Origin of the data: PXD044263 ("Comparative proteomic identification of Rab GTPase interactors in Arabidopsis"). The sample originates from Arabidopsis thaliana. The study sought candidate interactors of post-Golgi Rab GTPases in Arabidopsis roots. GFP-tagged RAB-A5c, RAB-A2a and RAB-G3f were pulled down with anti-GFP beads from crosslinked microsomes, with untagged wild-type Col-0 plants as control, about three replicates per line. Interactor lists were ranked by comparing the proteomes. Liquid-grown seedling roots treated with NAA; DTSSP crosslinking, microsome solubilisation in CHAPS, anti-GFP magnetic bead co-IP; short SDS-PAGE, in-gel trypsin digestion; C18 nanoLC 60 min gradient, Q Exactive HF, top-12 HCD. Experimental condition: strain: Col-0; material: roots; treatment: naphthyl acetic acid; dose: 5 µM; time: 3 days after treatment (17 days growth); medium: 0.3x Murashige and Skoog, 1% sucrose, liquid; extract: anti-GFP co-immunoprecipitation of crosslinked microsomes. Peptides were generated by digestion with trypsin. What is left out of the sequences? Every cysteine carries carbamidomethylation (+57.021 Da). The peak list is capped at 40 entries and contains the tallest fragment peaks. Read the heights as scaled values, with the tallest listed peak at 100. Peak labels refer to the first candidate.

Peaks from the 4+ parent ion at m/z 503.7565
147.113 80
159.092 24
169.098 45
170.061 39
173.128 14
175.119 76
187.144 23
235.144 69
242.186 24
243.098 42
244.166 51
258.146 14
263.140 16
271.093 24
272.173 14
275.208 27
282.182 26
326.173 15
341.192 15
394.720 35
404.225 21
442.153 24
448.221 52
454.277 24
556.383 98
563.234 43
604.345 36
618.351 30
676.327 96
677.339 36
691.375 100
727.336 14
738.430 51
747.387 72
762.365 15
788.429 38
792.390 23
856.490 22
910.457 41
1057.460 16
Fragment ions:
y1 147.11
y2 275.21
y5 556.38
y8 856.49
b6 727.34
b10 1057.46
Proposed peptides:
1. KHICGMTGDGVNDAPALKK (high, 90%)
Formula: C84H142N26O27S2; Error: -0.5 ppm; Intensity explained: 17%; Bond coverage: 6 of 18; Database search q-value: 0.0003; Neutral mass: 2010.997 Da